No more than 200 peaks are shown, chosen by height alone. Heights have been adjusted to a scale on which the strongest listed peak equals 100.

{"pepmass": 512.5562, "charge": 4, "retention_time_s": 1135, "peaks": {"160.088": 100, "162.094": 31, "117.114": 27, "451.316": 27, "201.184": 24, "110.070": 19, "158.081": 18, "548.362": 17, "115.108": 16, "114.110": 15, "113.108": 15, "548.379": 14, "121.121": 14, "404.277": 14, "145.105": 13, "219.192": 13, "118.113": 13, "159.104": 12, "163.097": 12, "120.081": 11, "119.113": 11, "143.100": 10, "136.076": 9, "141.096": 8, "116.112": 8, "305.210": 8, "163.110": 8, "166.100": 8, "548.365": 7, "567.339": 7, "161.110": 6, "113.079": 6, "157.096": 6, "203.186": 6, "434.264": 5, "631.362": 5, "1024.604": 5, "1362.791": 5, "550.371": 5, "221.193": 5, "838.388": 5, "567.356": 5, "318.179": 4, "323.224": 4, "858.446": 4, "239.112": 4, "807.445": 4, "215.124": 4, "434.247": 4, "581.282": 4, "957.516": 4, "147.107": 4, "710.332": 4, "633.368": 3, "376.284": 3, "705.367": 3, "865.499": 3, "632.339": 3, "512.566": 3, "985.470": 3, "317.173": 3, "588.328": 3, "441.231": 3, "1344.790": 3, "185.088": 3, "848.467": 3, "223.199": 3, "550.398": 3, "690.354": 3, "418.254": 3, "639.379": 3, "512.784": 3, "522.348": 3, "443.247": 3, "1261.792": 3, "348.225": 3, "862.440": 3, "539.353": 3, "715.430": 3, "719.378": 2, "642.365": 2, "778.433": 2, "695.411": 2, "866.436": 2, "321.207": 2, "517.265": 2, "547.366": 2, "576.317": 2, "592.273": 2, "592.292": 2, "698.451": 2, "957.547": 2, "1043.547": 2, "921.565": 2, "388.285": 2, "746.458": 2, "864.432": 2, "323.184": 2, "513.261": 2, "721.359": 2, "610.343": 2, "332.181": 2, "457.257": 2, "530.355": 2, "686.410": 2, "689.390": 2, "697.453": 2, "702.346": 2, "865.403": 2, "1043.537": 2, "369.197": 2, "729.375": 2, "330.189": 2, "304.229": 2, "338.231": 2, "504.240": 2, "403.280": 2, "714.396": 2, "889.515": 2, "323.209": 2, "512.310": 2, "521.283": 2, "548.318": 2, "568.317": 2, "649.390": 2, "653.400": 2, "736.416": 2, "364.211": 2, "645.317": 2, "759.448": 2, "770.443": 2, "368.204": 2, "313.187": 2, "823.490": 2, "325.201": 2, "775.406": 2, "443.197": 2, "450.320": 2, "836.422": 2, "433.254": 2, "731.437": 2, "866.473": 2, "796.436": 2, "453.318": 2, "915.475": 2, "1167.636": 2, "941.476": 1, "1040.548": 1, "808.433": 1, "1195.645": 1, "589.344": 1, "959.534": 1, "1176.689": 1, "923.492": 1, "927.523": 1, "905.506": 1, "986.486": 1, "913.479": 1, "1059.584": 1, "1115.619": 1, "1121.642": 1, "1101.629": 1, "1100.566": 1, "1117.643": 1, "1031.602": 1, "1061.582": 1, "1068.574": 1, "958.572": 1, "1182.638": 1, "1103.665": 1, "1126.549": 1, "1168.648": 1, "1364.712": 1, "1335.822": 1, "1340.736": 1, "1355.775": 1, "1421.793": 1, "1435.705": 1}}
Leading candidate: (itraq8)-VYFK(itraq8)DTHPK(itraq8)
Probability: 99%
Modifications: an iTRAQ 8-plex tag on the N-terminus, an iTRAQ 8-plex tag on K4 and an iTRAQ 8-plex tag on K9 | Molecular formula: C75[13C]21H151N22[15N]3O23 | Error: -3.6 ppm | Intensity explained: 27% | From protein: NADH-cytochrome b5 reductase 3 (Cyb5r3, Q9DCN2) | Location: 112-120 | Protein's organism: Mus musculus | Measured neutral mass: 2046.196 Da | Residues the ladder does not order: K4-D5
Fragment assignments: imm. H = 110.070, tag reporter = 113.108, tag reporter = 114.110, tag reporter = 115.108, tag reporter = 116.112, tag reporter = 117.114, tag reporter = 118.113, tag reporter = 119.113, tag reporter = 121.121, imm. Y = 136.076, whole tag = 305.210, a1 = 376.284, b1 = 404.277, y1 = 451.316, y2-H2O = 530.355, a2 = 539.353, y2 = 548.365, b2 = 567.339, b5++ = 631.362, a3 = 686.410, b3 = 714.396, b6 = 1362.791

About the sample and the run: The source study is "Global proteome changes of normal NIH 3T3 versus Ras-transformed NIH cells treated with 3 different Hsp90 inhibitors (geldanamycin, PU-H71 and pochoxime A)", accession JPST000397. Sample origin: Mus musculus. Experimental condition: material: cultured fibroblast cells; time: 24 h treatment; medium: DMEM with 10% fetal bovine serum; mixed in run: normal NIH-3T3 and Ras-transformed NIH-3T3 cells treated with vehicle (DMSO), geldanamycin, PU-H71 or pochoxime A. The proteins had been digested by trypsin. Source instrument: TripleTOF 5600.